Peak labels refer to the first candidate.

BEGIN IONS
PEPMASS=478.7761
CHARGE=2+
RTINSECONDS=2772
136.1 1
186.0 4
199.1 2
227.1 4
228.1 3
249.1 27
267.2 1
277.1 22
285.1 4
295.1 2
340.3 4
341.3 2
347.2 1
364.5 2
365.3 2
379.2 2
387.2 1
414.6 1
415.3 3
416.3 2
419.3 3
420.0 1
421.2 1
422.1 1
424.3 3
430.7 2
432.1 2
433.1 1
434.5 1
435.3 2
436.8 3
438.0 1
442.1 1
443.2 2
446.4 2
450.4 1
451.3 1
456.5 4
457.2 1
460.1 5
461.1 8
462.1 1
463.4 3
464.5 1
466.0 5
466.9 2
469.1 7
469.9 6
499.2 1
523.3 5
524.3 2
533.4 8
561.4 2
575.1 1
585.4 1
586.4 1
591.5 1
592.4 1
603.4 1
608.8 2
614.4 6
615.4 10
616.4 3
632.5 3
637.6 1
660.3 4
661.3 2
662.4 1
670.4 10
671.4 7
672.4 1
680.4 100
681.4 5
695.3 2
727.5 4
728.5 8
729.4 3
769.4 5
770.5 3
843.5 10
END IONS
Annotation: y5 at 533.4, y6 at 680.4, y7 at 843.5, b2 at 277.1, b3 at 424.3, a2 at 249.1, y6 isotope at 681.4
Rank 1: IYFSVISK [confident]
Monoisotopic mass: 955.5379 Da
Mass error: -0.2 ppm
Explained intensity: 46%
Cleavages seen: 3 of 7
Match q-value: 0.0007

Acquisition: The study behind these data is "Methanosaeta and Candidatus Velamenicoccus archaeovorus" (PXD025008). Experimental condition: run type: fraction series; organism: Methanosaeta and Candidatus Velamenicoccus archaeovorus (enrichment culture); material: cells; medium: methanogenic medium with limonene as carbon source; extract: 10 000 S pellet (10kS cells); fraction: gel slice 01. The proteins underwent trypsin digestion. The instrument was LTQ Orbitrap Velos, and the fragmentation method was CID. Fragment tolerance: 0.5 m/z.